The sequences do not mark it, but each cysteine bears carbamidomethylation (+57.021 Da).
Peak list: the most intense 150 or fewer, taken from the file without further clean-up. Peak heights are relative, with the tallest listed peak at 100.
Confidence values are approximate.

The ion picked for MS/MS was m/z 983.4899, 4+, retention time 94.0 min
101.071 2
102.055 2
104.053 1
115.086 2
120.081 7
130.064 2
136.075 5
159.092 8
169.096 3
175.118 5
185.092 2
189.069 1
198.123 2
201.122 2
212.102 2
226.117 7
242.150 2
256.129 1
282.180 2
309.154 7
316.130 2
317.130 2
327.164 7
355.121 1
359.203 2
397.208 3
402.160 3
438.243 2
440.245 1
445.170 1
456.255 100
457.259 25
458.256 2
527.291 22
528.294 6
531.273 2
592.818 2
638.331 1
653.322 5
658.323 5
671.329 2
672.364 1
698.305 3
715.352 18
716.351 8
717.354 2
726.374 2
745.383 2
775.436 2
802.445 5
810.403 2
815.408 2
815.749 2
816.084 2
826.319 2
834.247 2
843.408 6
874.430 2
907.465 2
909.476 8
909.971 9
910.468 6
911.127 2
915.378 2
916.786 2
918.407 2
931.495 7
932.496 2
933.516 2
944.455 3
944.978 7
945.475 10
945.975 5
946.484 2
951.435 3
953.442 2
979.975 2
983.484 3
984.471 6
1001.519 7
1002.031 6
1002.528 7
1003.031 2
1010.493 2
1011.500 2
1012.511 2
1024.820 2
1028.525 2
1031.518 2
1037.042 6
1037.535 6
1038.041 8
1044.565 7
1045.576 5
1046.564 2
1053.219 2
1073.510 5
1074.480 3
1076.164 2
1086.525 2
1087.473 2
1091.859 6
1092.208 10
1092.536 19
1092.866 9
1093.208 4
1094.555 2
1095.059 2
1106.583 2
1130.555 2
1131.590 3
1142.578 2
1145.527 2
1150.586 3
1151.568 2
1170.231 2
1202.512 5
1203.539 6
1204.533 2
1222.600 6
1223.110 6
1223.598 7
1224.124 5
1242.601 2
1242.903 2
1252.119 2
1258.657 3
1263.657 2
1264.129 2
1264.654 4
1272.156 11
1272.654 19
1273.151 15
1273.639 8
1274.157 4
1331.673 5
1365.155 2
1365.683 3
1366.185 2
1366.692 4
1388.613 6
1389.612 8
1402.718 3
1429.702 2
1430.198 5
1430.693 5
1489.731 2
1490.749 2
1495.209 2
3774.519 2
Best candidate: RSFAQVLELSAEASKEAALANQEVWEETQGMAPPSR
Conf.: near certain, 99%
Elemental formula: C169H268N48O58S
Monoisotopic mass: 3929.9218 Da
Intensity explained: 62%
Bonds covered: 24 of 35
Source protein: HAUS augmin-like complex subunit 8 (HAUS8, Q9BT25)
Location: 310-345
Species: Homo sapiens
Neutral mass: 3929.930 Da
Stretches of unproven order: R1-L7, K15-A17, N21-E23, P34-S35
Marked peaks:
| m/z | ion |
|---|---|
| 101.071 | imm(Q) |
| 102.055 | imm(E) |
| 104.053 | imm(M) |
| 120.081 | imm(F) |
| 159.092 | imm(W) |
| 169.096 | int(AP) |
| 175.118 | y1 |
| 185.092 | int(PS) |
| 189.069 | int(GM) |
| 201.122 | int(LS) |
| 359.203 | y3 |
| 438.243 | y4-H2O |
| 445.170 | int(WEE) |
| 456.255 | y4 |
| 457.259 | y4 M+1 |
| 527.291 | y5 |
| 528.294 | y5 M+1 |
| 592.818 | b11-H2O++ |
| 658.323 | y6 |
| 715.352 | y7 |
| 716.351 | y7 M+1 |
| 717.354 | y7 M+2 |
| 745.383 | b14++ |
| 802.445 | b7 |
| 815.408 | b23+++ |
| 815.749 | b23+++ M+1 |
| 816.084 | b23+++ M+2 |
| 843.408 | y8 |
| 909.476 | b17++ |
| 909.971 | b17++ M+1 |
| 910.468 | b17++ M+2 |
| 931.495 | b8 |
| 932.496 | b8 M+1 |
| 944.455 | y9 |
| 944.978 | b18++ |
| 945.475 | b18++ M+1 |
| 945.975 | b18++ M+2 |
| 946.484 | b18++ M+3 |
| 983.484 | prec++++ |
| 1001.519 | b19++ |
| 1028.525 | b20-NH3++ |
| 1037.042 | b20++ |
| 1044.565 | b9 |
| 1045.576 | b9 M+1 |
| 1073.510 | y10 |
| 1091.859 | b30+++ |
| 1131.590 | b10 |
| 1202.512 | y11 |
| 1222.600 | b23++ |
| 1223.110 | b23++ M+1 |
| 1263.657 | b24-NH3++ |
| 1272.156 | b24++ |
| 1272.654 | b24++ M+1 |
| 1273.151 | b24++ M+2 |
| 1331.673 | b12 |
| 1365.155 | y25++ |
| 1388.613 | y12 |
| 1389.612 | y12 M+1 |
| 1402.718 | b13 |
| 1429.702 | b26++ |
| 1430.198 | b26++ M+1 |
| 1430.693 | b26++ M+2 |
| 1489.731 | b14 |

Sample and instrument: The sample derives from Homo sapiens. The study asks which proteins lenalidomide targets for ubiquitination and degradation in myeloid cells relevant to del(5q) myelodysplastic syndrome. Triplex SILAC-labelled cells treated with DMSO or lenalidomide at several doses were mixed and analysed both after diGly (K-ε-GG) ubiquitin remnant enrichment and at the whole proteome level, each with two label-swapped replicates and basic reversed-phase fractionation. The sample: extract: whole proteome; method: triplex SILAC (light/medium/heavy), basic reversed-phase fractionation, Q Exactive; silac mix: light lenalidomide 1 uM, medium lenalidomide 10 uM, heavy DMSO; fraction: 13. Proteins were proteolysed with trypsin. Precursors were fragmented using HCD.